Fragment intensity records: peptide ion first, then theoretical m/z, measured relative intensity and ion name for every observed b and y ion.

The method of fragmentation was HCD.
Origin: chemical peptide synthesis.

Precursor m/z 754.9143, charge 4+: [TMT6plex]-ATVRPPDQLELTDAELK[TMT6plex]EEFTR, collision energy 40
175.119	59	y1
276.167	8	y2
301.207	27	b1
329.216	12	b4²⁺
402.255	21	b2
423.235	23	y3
483.782	100	b7²⁺
501.323	23	b3
519.793	6	y6²⁺
547.811	20	b8²⁺
552.278	19	y4
576.335	17	y7²⁺
604.353	16	b9²⁺
640.856	5	y8²⁺
657.424	8	b4
668.875	45	b10²⁺
676.375	63	y9²⁺
681.320	15	y5
725.417	17	b11²⁺
733.888	6	y10²⁺
775.941	9	b12²⁺
779.446	9	b17³⁺
784.412	13	y11²⁺
787.411	9	y18³⁺
822.460	5	b18³⁺
833.454	62	b13²⁺
840.954	16	y12²⁺
865.474	10	b19³⁺
868.973	11	b14²⁺
905.475	16	y13²⁺
933.494	24	b15²⁺
962.017	6	y14²⁺
966.557	7	b7
1026.047	12	y15²⁺
1038.578	5	y6
1083.560	7	y16²⁺
1180.613	13	y18²⁺
1466.769	7	y10

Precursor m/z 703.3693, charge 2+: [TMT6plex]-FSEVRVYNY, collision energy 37
182.081	6	y1
296.124	12	y2
377.239	24	b1
424.745	37	b5²⁺
459.187	3	y3
464.271	20	b2
474.279	4	b6²⁺
555.811	9	b7²⁺
593.313	100	b3
612.832	19	b8²⁺
692.382	32	b4
714.357	6	y5
813.425	57	y6
942.468	9	y7
1029.500	31	y8
1110.615	2	b7

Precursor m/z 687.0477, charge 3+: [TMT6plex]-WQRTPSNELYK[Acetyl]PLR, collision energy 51
175.119	100	y1
288.203	7	y2
350.708	8	b3²⁺
385.256	41	y3
416.250	49	b1
493.274	2	b6²⁺
544.308	30	b2
550.296	18	b7²⁺
555.361	13	y4
614.817	18	b8²⁺
671.359	3	b9²⁺
700.409	4	b3
718.425	12	y5
831.509	7	y6
960.551	4	y7
1099.585	3	b7
1161.626	3	y9
1228.627	4	b8
1258.679	3	y10

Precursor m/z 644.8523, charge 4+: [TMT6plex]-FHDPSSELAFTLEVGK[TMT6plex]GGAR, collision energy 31
175.119	20	y1
257.652	7	b2²⁺
315.166	20	b3²⁺
363.692	7	b4²⁺
407.208	20	b5²⁺
437.277	13	y7²⁺
450.724	7	b6²⁺
501.798	13	y8²⁺
514.298	7	b2
515.246	67	b7²⁺
558.340	20	y9²⁺
571.788	40	b8²⁺
607.306	27	b9²⁺
608.864	47	y10²⁺
629.324	60	b3
650.028	13	y17³⁺
682.398	93	y11²⁺
717.917	100	y12²⁺
726.377	7	b4
774.459	47	y13²⁺
813.409	20	b5
838.980	20	y14²⁺
882.496	33	y15²⁺
926.012	13	y16²⁺
974.539	13	y17²⁺
1029.484	13	b7

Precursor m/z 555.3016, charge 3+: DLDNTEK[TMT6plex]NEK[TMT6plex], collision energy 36
229.118	44	b2
344.145	17	b3
376.276	79	y1
488.813	77	y4²⁺
505.318	31	y2
553.335	62	y5²⁺
603.858	62	y6²⁺
619.361	60	y3
660.880	60	y7²⁺
718.393	100	y8²⁺

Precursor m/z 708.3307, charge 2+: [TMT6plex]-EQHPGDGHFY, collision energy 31
182.081	3	y1
329.150	5	y2
359.213	8	b1
447.219	9	b6²⁺
465.199	2	y8²⁺
466.208	8	y3
475.730	13	b7²⁺
487.271	26	b2
523.230	9	y4
544.260	100	b8²⁺
617.794	37	b9²⁺
624.330	87	b3
778.405	6	b5
792.331	45	y7
893.431	36	b6
929.390	2	y8
950.453	29	b7
1087.512	6	b8

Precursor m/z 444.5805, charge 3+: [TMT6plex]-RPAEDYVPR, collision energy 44
175.119	27	y1
193.639	4	b1²⁺
272.172	33	y2
277.684	2	b3²⁺
342.206	8	b4²⁺
371.240	10	y3
386.271	4	b1
399.719	100	b5²⁺
481.251	9	b6²⁺
530.785	1	b7²⁺
534.303	23	y4
649.330	7	y5
683.404	1	b4
778.373	3	y6
798.431	10	b5
849.410	2	y7
946.463	4	y8
961.494	2	b6

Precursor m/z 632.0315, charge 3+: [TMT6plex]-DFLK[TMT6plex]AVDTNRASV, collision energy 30
118.086	2	y1
205.118	8	y2
345.197	17	b1
481.807	15	b4²⁺
492.266	3	b2
517.326	15	b5²⁺
546.299	2	y5
566.860	25	b6²⁺
605.350	3	b3
624.374	100	b7²⁺
645.372	5	y10²⁺
647.347	44	y6
674.897	5	b8²⁺
701.914	3	y11²⁺
731.919	3	b9²⁺
762.374	5	y7
775.449	14	y12²⁺
932.480	3	y9